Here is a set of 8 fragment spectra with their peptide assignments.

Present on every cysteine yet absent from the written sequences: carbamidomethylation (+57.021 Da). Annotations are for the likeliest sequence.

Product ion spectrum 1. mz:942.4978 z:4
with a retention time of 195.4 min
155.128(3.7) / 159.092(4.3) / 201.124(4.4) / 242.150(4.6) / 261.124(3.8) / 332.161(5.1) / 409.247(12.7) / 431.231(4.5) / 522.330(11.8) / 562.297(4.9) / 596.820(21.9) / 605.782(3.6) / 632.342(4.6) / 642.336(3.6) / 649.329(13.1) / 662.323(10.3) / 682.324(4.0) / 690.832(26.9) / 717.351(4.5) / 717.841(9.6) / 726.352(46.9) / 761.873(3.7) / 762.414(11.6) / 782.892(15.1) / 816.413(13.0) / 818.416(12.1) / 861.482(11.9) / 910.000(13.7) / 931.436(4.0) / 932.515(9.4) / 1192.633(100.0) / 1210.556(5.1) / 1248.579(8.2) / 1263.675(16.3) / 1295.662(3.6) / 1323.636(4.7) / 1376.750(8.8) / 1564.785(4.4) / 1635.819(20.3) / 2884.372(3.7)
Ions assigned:
  1192.63 y11
  596.82 y11++
  1263.68 y12
  649.33 y6
  861.48 y8
  762.41 y7
  932.52 y9
  1376.75 y13
  332.16 int(APY)
  562.30 y5
  242.15 int(LGA)
  632.34 y12++
  431.23 int(PYAV)
  201.12 int(SI)
  261.12 int(PY)
Hits: {"[Carbamyl]-ANDTIILRNLNPHSTMDSILGALAPYAVLSSSNVR": "90%"}
Calculated mass: 3765.9472 Da | Share of listed intensity explained: 47% | From protein: RNA-binding protein 10 (RBM10, P98175) | Taxon: Homo sapiens

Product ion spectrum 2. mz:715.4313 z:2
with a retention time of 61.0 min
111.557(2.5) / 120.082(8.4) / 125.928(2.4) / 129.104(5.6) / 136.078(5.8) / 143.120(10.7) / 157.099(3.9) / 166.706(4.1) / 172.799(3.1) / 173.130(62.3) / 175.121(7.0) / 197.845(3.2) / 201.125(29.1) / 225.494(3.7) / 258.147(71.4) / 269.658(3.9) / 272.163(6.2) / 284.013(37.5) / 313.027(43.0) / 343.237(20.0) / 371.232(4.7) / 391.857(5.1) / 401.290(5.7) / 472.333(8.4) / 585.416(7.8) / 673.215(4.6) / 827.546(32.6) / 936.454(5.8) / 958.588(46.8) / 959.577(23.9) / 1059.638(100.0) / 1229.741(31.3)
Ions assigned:
  1059.64 y9
  258.15 b3
  173.13 a2
  958.59 y8
  827.55 y7
  1229.74 y11
  201.13 b2
  343.24 a4
  472.33 y4
  585.42 y5
  175.12 y1
  272.16 int(GIT)
  401.29 y3
  371.23 b4
Hits: {"SLGITMIELAILR": "99%"}
Calculated mass: 1428.8374 Da | Share of listed intensity explained: 71% | From protein: Dual specificity mitogen-activated protein kinase kinase 6 (MAP2K6, P52564) | Taxon: Homo sapiens

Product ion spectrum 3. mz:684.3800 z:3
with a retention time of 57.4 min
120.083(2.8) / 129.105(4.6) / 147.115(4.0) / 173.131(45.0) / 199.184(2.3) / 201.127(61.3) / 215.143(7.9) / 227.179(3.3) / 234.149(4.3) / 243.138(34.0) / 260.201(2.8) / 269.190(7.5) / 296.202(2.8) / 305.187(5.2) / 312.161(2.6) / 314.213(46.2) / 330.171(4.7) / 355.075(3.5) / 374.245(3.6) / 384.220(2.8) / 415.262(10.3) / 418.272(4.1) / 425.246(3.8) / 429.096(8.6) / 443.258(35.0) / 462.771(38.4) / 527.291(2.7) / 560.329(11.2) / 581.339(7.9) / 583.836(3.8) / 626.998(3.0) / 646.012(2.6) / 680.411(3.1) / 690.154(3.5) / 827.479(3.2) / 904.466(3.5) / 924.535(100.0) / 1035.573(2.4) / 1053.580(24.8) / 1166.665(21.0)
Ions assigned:
  924.54 y8
  201.13 y4-NH3++
  314.21 int(SLL)
  462.77 y8++
  443.26 b8++
  243.14 int(LE)
  1053.58 y9
  1166.67 y10
  215.14 int(LE-CO)
  581.34 y5
  305.19 y3
  129.11 y1-H2O
  234.15 y2
  418.27 y4
  147.12 y1
  583.84 y10++
  227.18 int(LL)
  827.48 y7
  680.41 y6
  120.08 imm(F)
  296.20 int(SLL-H2O)
  527.29 y9++
  1035.57 y9-H2O
  199.18 int(LL-CO)
Hits: {"SVADRRSLLEPFVYLASK": "90%"}
Calculated mass: 2050.1211 Da | Share of listed intensity explained: 78% | From protein: NF-kappa-B inhibitor-interacting Ras-like protein 2 (NKIRAS2, Q9NYR9) | Taxon: Homo sapiens

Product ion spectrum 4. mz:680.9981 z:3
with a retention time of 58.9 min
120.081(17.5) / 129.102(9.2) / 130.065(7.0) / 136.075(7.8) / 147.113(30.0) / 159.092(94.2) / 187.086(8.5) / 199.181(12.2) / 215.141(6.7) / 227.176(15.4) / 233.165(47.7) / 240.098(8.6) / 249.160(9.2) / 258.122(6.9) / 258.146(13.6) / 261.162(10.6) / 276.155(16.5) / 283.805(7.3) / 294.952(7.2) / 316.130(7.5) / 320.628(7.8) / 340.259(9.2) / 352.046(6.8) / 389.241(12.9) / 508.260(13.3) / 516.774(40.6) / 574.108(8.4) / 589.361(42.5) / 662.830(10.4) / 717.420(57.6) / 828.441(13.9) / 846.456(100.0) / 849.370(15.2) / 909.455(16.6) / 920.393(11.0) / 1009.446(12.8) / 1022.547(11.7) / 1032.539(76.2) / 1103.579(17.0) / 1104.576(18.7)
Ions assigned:
  846.46 y7
  159.09 imm(W)
  1032.54 y8
  717.42 y6
  233.17 a2
  589.36 y5
  516.77 y8++
  147.11 y1
  1104.58 y9 isotope
  120.08 imm(F)
  1103.58 y9
  276.16 y2
  227.18 int(LL)
  849.37 b8-H2O
  828.44 y7-H2O
  258.15 y2-H2O
  508.26 y8-NH3++
  389.24 y3
  1009.45 b10
  199.18 int(LL-CO)
  920.39 b9-H2O
  261.16 b2
  129.10 y1-H2O
  316.13 int(WE)
  258.12 int(AW)
Hits: {"LFSTEDSSAAWEQSLLEK": "99%"}
Calculated mass: 2039.9688 Da | Share of listed intensity explained: 84%

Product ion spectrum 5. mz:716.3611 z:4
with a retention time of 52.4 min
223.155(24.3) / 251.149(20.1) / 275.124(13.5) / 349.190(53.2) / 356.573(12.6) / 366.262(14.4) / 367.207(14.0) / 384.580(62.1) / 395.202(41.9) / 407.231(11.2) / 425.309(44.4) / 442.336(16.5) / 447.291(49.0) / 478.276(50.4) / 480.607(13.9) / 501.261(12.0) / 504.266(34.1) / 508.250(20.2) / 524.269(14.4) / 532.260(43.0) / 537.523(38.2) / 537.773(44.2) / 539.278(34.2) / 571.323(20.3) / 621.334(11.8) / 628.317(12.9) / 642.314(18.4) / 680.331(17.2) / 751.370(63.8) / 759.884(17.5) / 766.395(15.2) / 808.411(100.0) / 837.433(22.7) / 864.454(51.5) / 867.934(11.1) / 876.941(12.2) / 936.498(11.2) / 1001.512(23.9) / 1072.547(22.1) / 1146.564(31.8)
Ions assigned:
  808.41 y15++
  751.37 y7
  864.45 y8
  478.28 y4
  395.20 int(SAVH)
  539.28 y15+++
  1001.51 y9
  1072.55 y10
  759.88 y14++
  680.33 y6
  876.94 y16++
  501.26 y9++
  867.93 y16-H2O++
Hits: {"[Acetyl]-ALVFGEGSAVHHPPSYVAHLASDFGVR": "90%"}
Calculated mass: 2861.4249 Da | Share of listed intensity explained: 40% | From protein: Plasminogen activator inhibitor 1 (SERPINE1, P05121) | Taxon: Homo sapiens
Apparently also in the isolation window: HIDAALSEENTGKTYFFVANKYWR, 4+, precursor 715.86. Ions: b2 251.15, b5 508.25, b6 621.33, y5 766.40, y6 837.43, y7 936.50

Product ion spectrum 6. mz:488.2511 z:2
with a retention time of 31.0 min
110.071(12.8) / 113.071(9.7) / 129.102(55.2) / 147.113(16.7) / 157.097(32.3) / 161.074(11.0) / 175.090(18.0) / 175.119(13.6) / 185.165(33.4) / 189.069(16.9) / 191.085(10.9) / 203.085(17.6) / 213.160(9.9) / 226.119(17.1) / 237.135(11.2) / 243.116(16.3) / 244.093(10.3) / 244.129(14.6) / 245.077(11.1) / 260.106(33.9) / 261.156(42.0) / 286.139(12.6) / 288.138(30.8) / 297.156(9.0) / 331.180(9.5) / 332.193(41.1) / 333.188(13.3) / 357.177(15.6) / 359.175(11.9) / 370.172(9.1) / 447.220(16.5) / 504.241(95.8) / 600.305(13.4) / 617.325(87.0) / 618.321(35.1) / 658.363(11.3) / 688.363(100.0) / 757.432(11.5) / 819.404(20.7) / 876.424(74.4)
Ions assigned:
  688.36 y7
  504.24 y5
  617.33 y6
  876.42 y9
  129.10 a2
  261.16 y2
  332.19 y3
  260.11 int(GMA)
  157.10 b2
  288.14 b3
  819.40 y8
  175.09 int(MA-CO)
  203.09 int(MA)
  189.07 int(GM)
  147.11 y1
  447.22 y4
  357.18 int(ALGD)
  244.13 y2-NH3
  600.31 y6-NH3
  286.14 int(LGD)
  359.18 b4
  161.07 int(GM-CO)
  244.09 int(GDA)
  331.18 a4
Hits: {"VGMALGDANK": "99%"}
Calculated mass: 974.4855 Da | Share of listed intensity explained: 77% | From protein: Filamin-C (FLNC, Q14315) | Taxon: Homo sapiens

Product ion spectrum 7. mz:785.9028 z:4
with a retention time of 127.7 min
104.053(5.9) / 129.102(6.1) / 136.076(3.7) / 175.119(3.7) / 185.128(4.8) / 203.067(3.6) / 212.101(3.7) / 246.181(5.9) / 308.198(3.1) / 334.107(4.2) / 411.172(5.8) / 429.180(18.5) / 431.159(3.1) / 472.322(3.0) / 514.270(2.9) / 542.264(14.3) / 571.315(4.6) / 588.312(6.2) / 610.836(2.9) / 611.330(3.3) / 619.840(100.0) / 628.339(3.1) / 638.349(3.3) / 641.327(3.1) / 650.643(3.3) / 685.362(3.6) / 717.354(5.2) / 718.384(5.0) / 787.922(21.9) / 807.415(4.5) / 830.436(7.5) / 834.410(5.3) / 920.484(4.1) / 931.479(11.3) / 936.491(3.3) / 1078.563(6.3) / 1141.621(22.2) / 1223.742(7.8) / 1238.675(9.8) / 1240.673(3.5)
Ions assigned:
  619.84 y11++
  1141.62 y10
  931.48 y8
  1238.68 y11
  830.44 y7
  588.31 y5
  104.05 imm(M)
  717.35 y6
  571.32 y10++
  334.11 int(SDM)
  136.08 imm(Y)
  175.12 y1
  685.36 y12++
  203.07 int(SD)
  611.33 y11-NH3++
  308.20 int(PPL)
  431.16 int(SDMP)
  610.84 y11-H2O++
Hits: {"[Gln->pyro-Glu]-QVPGRVTQLCRQYSDMPPLTLEGIQDR": "90%"}
Calculated mass: 3139.5543 Da | Share of listed intensity explained: 59% | From protein: Acyl carrier protein, mitochondrial (NDUFAB1, O14561) | Taxon: Homo sapiens

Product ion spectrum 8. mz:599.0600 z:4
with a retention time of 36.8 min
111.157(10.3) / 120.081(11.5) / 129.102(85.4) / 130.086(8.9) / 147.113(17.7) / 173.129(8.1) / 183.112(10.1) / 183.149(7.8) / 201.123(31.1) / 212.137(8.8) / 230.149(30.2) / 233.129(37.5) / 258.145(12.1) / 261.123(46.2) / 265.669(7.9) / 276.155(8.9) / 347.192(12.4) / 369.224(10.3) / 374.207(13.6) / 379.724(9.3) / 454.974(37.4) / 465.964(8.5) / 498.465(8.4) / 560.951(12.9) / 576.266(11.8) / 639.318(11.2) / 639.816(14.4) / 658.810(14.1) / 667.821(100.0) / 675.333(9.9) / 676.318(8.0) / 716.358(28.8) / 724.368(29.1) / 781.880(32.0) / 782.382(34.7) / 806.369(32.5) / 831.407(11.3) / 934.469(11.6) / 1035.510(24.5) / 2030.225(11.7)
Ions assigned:
  667.82 y13++
  782.38 y15++ isotope
  806.37 y7
  781.88 y15++
  230.15 b2
  724.37 y14++
  1035.51 y9
  639.82 y12++ isotope
  658.81 y13-H2O++
  934.47 y8
  120.08 imm(F)
  831.41 y16++
  639.32 y12++
  212.14 b2-H2O
Hits: {"TKPYIQ[Deamidated]VDIGGGQTKTFAPEEI": "85%", "something else": "15%"}
Calculated mass: 2392.2162 Da | Share of listed intensity explained: 44% | From protein: Endoplasmic reticulum chaperone BiP (HSPA5, P11021) | Taxon: Homo sapiens

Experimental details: Organism of origin: Homo sapiens. Fragmentation mode: HCD.